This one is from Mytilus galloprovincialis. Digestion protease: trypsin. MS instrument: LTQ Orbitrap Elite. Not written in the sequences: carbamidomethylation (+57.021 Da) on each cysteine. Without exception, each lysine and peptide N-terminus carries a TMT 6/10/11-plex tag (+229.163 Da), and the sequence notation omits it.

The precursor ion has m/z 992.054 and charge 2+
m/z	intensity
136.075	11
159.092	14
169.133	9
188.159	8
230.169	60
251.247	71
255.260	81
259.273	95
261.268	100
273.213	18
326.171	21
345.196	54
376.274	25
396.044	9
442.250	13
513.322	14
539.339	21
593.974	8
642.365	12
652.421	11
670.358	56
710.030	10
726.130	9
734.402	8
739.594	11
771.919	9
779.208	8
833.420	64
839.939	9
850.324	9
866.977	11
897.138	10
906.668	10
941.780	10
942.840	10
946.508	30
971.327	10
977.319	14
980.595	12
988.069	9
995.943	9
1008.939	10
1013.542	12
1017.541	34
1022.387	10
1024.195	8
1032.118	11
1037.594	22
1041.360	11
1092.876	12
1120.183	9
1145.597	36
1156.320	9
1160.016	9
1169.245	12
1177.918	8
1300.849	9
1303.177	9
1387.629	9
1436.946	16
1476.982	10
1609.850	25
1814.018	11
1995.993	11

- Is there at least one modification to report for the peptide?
  No, none to report.

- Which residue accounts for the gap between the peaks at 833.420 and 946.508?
  The distance between the peaks is 113.088, which fits the residue mass of leucine or isoleucine (L/I), 113.084.

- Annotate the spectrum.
  immonium Y = 136.08, immonium W = 159.09, cleaved tag = 230.17, internal-PVE = 326.17, b1 = 345.20, y1 = 376.27, b2 = 442.25, a3 = 513.32, y2 = 539.34, a4 = 642.37, y3 = 652.42, b4 = 670.36, b5 = 833.42, b6 = 946.51, b7 = 1017.54, y6 = 1037.59, b8 = 1145.60

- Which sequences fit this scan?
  {"DPVEYIAQWLYK": "99%"}

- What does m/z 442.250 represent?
  The ion at m/z 442.250 is b2, corresponding to the first 2 residues (DP), charge 1+.